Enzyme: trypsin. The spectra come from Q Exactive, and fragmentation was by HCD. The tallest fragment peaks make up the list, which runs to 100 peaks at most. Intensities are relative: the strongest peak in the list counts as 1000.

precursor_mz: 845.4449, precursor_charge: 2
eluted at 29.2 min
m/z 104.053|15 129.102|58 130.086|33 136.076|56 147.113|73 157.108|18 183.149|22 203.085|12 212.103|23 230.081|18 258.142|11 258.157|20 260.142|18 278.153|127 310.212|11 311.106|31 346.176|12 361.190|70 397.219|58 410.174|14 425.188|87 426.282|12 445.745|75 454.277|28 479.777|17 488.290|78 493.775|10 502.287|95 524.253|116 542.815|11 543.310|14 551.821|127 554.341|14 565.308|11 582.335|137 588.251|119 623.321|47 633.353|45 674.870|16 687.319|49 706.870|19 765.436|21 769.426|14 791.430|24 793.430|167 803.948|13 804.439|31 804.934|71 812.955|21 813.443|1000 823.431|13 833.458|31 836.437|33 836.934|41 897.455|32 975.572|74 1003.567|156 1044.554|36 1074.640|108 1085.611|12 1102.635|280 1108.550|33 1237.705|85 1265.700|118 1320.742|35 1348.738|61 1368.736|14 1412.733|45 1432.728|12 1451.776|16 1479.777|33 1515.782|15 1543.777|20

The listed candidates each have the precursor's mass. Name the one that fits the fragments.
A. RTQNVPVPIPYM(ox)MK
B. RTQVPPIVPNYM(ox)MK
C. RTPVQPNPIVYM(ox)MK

C
b and y ions with a match: 13 for A, 15 for B and 23 for C.

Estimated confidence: very high
Peak labels:
147.113	y1
278.153	y2
425.188	y3
588.251	y4
687.319	y5
897.455	y7
1108.550	y9
1432.728	y12
258.157	b2
454.277	b4
582.335	b5
793.430	b7
397.219	b7++
445.745	b8++
1003.567	b9
502.287	b9++
1102.635	b10
551.821	b10++
1265.700	b11
633.353	b11++
1412.733	b12
706.870	b12++
1543.777	b13
129.102	y1-H2O
130.086	y1-NH3
260.142	y2-H2O
361.190	y3-CH4SO
524.253	y4-CH4SO
623.321	y5-CH4SO
833.458	y7-CH4SO
1044.554	y9-CH4SO
1368.736	y12-CH4SO
565.308	b5-NH3
493.775	b9-NH3++
1085.611	b10-NH3
542.815	b10-H2O++
543.310	b10-NH3++
1348.738	b12-CH4SO
1479.777	b13-CH4SO
426.282	a4
554.341	a5
765.436	a7
975.572	a9
1074.640	a10
1237.705	a11
1515.782	a13
813.443	precursor-CH4SO++
836.437	precursor-H2O++
836.934	precursor-NH3++
212.103	internal-PN
310.212	internal-PIV
311.106	internal-YM(ox)
410.174	internal-VYM(ox)
104.053	imm. M
136.076	imm. Y